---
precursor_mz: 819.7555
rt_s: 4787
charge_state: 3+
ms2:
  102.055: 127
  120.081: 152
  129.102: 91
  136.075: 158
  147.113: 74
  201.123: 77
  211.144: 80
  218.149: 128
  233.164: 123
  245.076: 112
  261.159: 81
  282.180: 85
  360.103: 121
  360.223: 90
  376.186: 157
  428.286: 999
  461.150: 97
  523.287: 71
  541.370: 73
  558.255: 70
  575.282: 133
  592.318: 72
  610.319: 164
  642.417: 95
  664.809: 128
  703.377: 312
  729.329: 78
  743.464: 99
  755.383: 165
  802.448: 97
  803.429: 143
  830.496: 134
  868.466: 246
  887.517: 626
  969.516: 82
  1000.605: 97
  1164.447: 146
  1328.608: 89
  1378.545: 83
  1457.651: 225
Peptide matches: {"ILNHNYLTEDDEIGSTTIPLAK": "99%"}
Modified residues: none; Calculated mass: 2456.2435 Da; Intensity explained: 70%; Backbone bonds with an ion: 14 of 21; Neutral mass: 2456.245 Da
Fragment annotation: 102.06 = immonium E, 129.10 = y_1-18, 136.08 = immonium Y, 147.11 = y_1, 201.12 = y_2-17, 211.14 = internal-IP, 218.15 = y_2, 245.08 = internal-ED, 282.18 = internal-PLA, 360.10 = internal-EDD, 428.29 = y_4, 461.15 = internal-TEDD, 541.37 = y_5, 592.32 = b_5, 642.42 = y_6, 664.81 = b_11^2, 729.33 = b_12^2, 743.46 = y_7, 755.38 = b_6, 830.50 = y_8, 868.47 = b_7, 887.52 = y_9, 969.52 = b_8, 1000.61 = y_10, 1328.61 = b_11, 1457.65 = b_12

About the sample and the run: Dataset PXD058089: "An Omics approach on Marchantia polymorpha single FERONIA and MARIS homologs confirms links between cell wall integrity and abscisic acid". The sample analysed here came from Marchantia polymorpha. Experimental condition: run type: fraction series; material: thallus with rhizoids; pooled conditions: Tak-1, Tak-2, Mpfer-1, Mpmri-1; extract: strong cation exchange fractionation; fraction: SCX fraction 7. The protein sample was treated with trypsin for digestion. How were the spectra acquired? On Q Exactive Plus, using HCD.